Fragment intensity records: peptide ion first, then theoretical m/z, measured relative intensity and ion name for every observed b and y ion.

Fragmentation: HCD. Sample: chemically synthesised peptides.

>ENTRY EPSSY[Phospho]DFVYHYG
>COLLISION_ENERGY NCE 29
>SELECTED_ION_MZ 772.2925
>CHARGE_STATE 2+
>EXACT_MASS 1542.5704
Product m/z, Int., label
227.1026, 600, b2
239.1026, 900, y2
314.1347, 400, b3
376.1616, 7700, y3
539.2249, 6401, y4
615.7288, 2200, y9(2+)
638.2933, 3999, y5
659.2448, 3000, y10(2+)
707.7712, 3899, y11(2+)
785.3617, 2700, y6
900.3887, 5698, y7
906.2917, 500, b7
1143.4183, 10000, y8
1230.4503, 5098, y9
1317.4824, 6299, y10
//

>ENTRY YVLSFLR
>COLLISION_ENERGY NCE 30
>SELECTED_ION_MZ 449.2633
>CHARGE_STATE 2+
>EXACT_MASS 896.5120
Product m/z, Int., label
175.1190, 500, y1
263.1390, 1700, b2
288.2030, 100, y2
435.2714, 500, y3
522.3035, 2500, y4
635.3875, 10000, y5
734.4559, 1200, y6
//

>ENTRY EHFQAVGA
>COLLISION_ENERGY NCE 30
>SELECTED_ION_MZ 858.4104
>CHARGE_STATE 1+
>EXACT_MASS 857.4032
Product m/z, Int., label
267.1088, 7202, b2
414.1772, 6299, b3
542.2358, 3601, b4
613.2729, 10000, b5
712.3413, 5200, b6
//